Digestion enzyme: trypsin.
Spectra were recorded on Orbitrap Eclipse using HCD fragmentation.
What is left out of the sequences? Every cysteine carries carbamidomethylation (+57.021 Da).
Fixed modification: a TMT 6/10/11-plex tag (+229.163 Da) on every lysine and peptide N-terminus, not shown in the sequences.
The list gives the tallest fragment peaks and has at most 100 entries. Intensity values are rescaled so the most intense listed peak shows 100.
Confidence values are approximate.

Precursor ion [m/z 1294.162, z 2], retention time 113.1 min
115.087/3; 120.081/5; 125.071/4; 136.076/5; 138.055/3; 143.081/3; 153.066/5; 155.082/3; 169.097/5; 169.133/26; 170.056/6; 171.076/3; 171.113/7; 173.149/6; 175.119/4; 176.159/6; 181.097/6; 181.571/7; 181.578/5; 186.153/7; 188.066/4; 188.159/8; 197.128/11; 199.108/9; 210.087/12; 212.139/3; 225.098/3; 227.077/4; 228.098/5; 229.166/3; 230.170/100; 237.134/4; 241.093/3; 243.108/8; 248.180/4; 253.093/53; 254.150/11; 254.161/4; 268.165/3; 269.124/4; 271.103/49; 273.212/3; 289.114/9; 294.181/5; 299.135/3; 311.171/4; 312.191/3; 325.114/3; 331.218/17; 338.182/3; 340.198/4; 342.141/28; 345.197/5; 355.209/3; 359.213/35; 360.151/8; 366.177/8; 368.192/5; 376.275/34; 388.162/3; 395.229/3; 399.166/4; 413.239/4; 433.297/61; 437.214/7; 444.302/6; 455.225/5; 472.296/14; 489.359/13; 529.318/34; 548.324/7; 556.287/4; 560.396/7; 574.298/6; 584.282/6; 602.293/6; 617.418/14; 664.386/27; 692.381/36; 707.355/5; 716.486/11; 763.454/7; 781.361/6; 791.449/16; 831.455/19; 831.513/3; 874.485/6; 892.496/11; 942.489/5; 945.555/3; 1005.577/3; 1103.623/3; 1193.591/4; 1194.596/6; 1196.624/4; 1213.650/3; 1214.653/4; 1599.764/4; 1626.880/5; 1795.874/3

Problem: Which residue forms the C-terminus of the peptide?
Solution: Lysine (K).

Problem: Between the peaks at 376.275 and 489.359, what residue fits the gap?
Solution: gap=113.084; residue=leucine or isoleucine (L/I); residue mass=113.084

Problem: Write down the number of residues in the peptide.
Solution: Its length is 20 residues.

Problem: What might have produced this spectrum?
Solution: ELGYVTLM[+15.9949]CGDGTNDVGALK 99%

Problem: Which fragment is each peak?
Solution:
- 136.076: Imm-Y
- 230.170: tag ion
- 331.218: a1
- 359.213: b1
- 376.275: y1
- 444.302: a2
- 472.296: b2
- 489.359: y2
- 529.318: b3
- 560.396: y3
- 617.418: y4
- 664.386: a4
- 692.381: b4
- 716.486: y5
- 763.454: a5
- 791.449: b5
- 831.513: y6
- 874.485: b6-H2O
- 892.496: b6
- 945.555: y7
- 1005.577: b7
- 1103.623: y9

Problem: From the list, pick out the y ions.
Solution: y1, y2, y3, y4, y5, y6, y7 and y9.

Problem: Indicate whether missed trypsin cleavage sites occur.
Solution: Zero.

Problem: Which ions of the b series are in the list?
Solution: b1, b2, b3, b4, b5, b6 and b7.

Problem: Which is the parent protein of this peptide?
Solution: Endoplasmic reticulum transmembrane helix translocase (Atp13a1, Q9EPE9), residues 851 to 870; number of other genes with the same peptide: 1.